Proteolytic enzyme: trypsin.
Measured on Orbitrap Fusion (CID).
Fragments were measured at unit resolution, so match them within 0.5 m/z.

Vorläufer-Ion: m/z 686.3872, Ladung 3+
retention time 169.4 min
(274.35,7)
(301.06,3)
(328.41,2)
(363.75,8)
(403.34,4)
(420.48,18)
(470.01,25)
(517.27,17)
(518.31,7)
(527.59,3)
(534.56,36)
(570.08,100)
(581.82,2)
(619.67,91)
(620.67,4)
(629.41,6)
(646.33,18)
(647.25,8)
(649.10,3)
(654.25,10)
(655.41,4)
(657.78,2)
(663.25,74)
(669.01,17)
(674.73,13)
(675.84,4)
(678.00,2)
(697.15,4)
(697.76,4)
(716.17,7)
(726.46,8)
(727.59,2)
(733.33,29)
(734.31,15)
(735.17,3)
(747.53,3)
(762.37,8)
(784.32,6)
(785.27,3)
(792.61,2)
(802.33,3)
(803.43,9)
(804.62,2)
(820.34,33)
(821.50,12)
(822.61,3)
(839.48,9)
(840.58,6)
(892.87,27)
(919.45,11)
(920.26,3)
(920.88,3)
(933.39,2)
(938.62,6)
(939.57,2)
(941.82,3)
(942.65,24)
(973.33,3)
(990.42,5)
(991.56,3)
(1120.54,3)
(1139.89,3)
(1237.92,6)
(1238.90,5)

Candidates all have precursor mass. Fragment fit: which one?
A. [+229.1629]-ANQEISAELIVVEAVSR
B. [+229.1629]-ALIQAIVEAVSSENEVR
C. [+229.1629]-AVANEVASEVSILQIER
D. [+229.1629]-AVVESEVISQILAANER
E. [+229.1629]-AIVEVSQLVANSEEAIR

Chosen: B ([+229.1629]-ALIQAIVEAVSSENEVR). Tally of matched b and y ions: 3 for A, 16 for B, 1 for C, 1 for D and 2 for E.

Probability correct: 99%
Assignments: 403.34 y3 +EVR; 517.27 y4 +N; 646.33 y5 +E; 733.33 y6 +S; 820.34 y7 +S; 919.45 y8 +V; 990.42 y9 +A; 726.46 b5; 363.75 b5^2; 839.48 b6 +I; 420.48 b6^2; 938.62 b7 +V; 470.01 b7^2; 534.56 b8^2 +E; 570.08 b9^2 +A; 619.67 b10^2 +V; 663.25 b11^2 +S; 892.87 b15^2; 802.33 y7-H2O; 803.43 y7-NH3; 518.31 y4+i; 647.25 y5+i; 727.59 b5+i; 734.31 y6+i; 804.62 y7-NH3+i; 840.58 b6+i; 920.26 y8+i; 939.57 b7+i; 991.56 y9+i